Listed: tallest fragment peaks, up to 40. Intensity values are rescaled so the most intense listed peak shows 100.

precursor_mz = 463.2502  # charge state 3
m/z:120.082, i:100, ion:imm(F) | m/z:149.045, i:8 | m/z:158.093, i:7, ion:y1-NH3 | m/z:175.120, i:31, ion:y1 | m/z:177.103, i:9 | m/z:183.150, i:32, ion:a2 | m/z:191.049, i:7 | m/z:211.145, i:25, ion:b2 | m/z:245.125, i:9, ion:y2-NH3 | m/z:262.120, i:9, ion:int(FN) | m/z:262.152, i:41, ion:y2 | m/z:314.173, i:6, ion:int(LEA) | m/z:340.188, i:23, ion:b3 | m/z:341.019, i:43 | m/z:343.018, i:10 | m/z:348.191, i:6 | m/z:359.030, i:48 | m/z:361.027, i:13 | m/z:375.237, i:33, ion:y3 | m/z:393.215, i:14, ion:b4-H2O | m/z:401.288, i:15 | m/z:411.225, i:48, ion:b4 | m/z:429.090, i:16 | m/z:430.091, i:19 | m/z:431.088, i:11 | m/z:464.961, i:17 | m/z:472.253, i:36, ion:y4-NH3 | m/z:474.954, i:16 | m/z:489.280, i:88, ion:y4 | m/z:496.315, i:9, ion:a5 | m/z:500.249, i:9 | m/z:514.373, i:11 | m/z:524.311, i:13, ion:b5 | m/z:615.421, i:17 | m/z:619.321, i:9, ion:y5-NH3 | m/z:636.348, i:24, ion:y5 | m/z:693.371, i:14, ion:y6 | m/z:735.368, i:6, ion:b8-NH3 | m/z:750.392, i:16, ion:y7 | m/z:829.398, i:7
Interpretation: PLEALNGGFNLSR (confidence 0.99)
Mods: none; Share of listed intensity explained: 68%; Source protein: Twinkle mtDNA helicase (TWNK, Q96RR1); Residues: 342-354; Organism: Homo sapiens; Order not fixed by the main ion series: P1-L2

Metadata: Sample organism: Homo sapiens. Digested with trypsin. Fragmented by HCD.